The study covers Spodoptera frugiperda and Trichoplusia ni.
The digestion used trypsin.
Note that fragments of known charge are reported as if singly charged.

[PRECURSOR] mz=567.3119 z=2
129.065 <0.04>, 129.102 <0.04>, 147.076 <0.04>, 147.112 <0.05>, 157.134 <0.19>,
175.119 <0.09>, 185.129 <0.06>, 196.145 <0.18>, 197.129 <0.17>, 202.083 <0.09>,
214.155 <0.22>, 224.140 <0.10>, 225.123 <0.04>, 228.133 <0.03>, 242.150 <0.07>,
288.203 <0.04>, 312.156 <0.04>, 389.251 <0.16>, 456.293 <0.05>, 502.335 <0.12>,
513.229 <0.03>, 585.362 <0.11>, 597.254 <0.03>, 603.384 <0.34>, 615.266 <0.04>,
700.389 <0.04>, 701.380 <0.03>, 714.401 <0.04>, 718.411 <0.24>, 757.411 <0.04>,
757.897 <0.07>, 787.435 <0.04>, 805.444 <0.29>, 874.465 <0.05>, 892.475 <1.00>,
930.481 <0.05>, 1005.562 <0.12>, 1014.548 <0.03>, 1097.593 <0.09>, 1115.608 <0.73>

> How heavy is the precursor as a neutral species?
The expression (m/z − 1.00728) × 2 evaluates to 1132.609 Da.

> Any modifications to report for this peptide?
None to report.

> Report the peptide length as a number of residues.
The peptide has 10 residues.

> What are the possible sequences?
* QLSSDTITLR, 0.99

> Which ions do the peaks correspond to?
175.119 -> y1, 288.203 -> y2, 389.251 -> y3, 502.335 -> y4, 603.384 -> y5, 718.411 -> y6, 805.444 -> y7, 892.475 -> y8, 1005.562 -> y9, 242.150 -> b2, 701.380 -> y6-NH3, 787.435 -> y7-H2O, 874.465 -> y8-H2O, 224.140 -> b2-H2O, 225.123 -> b2-NH3, 312.156 -> b3-NH3, 513.229 -> b5-H2O, 615.266 -> b6-NH3, 214.155 -> a2

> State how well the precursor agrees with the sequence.
Calculated m/z 567.3117 implies an error of +0.4 ppm.

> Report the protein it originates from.
Patronin-like isoform X1 (LOC118273629, A0A9R0DSF2, Spodoptera frugiperda), residues 556 to 565 (not unique: other genes encoding it, 2).

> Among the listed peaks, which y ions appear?
y1, y2, y3, y4, y5, y6, y7, y8 and y9.